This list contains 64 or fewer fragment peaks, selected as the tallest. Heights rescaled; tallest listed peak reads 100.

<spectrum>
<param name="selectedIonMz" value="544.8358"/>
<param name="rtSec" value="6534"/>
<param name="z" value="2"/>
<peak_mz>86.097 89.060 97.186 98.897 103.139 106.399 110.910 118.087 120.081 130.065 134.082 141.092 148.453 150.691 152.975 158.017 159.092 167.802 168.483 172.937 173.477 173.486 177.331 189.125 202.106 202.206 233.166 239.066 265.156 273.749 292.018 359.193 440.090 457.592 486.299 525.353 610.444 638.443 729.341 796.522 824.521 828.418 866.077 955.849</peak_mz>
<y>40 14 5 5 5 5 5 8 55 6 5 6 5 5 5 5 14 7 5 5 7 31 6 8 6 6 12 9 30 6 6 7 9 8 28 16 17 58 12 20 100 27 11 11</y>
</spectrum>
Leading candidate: RLVGVLWFV
Estimated probability: 98%
Mods: none; Formula: C55H85N13O10; Mass error: +2.6 ppm; From protein: TM2 domain-containing protein 1 (TM2D1, Q9BX74); Protein positions: 18-26; Taxon: Homo sapiens; Neutral mass: 1087.657 Da
Identified fragments: 118.087 y1, 265.156 y2, 525.353 b5, 638.443 b6, 824.521 b7, 486.299 b8++, 610.444 a6, 796.522 a7, 86.097 L/I immonium, 120.081 F immonium, 159.092 W immonium

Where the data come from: Material from Homo sapiens was analysed. Recorded for this sample: run type: fraction series; strain: SK-N-MC expressing HLA-A*02:01; material: cells; health: Ewing sarcoma; treatment: untreated; extract: HLA class I peptides (bb7.2 immunoprecipitation); fraction: 8. Proteolytic digestion was not part of the sample preparation. Data acquired on Orbitrap Fusion.